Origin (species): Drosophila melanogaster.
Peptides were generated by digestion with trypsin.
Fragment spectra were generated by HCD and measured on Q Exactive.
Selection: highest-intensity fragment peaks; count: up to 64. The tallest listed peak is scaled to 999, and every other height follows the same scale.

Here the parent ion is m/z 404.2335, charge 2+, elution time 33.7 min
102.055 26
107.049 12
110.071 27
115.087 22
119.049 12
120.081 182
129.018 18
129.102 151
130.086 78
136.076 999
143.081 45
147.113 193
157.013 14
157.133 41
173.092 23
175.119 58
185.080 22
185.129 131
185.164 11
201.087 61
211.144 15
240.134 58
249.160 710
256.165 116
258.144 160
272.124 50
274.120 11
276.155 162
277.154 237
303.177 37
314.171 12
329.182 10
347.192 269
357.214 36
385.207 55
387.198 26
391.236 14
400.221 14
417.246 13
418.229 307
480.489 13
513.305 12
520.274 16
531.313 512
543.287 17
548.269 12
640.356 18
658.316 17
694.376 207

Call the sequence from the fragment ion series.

With m/z 404.2335 and charge 2+, the precursor has a neutral mass of 806.452 Da.

We read the y series from the C-terminus, starting from water plus a proton (19.018):
y1 147.113: +128.095 = K
y2 276.155: +129.042 = E
y3 347.192: +71.037 = A
y4 418.229: +71.037 = A
y5 531.313: +113.084 = L/I
y6 694.376: +163.063 = Y
End of the y ladder to MH+: 113.08 = L/I

So the match is LYLAAEK, and its mass works out to 806.454 Da. Note that the steps do not separate L from I.

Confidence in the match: 0.99
Fragment assignments: 136.076 -> imm Y, 249.160 -> a2+, 531.313 -> y5+, 418.229 -> y4+, 347.192 -> y3+, 277.154 -> b2+, 694.376 -> y6+, 147.113 -> y1+, 276.155 -> y2+, 258.144 -> y2-H2O+, 129.102 -> y1-H2O+, 185.129 -> int LA, 256.165 -> int LAA, 130.086 -> y1-NH3+, 201.087 -> int AE, 385.207 -> int LAAE, 272.124 -> int AAE, 143.081 -> int AA, 157.133 -> int LA-CO, 102.055 -> imm E, 173.092 -> int AE-CO, 115.087 -> int AA-CO, 400.221 -> y4-H2O+, 513.305 -> y5-H2O+, 329.182 -> y3-H2O+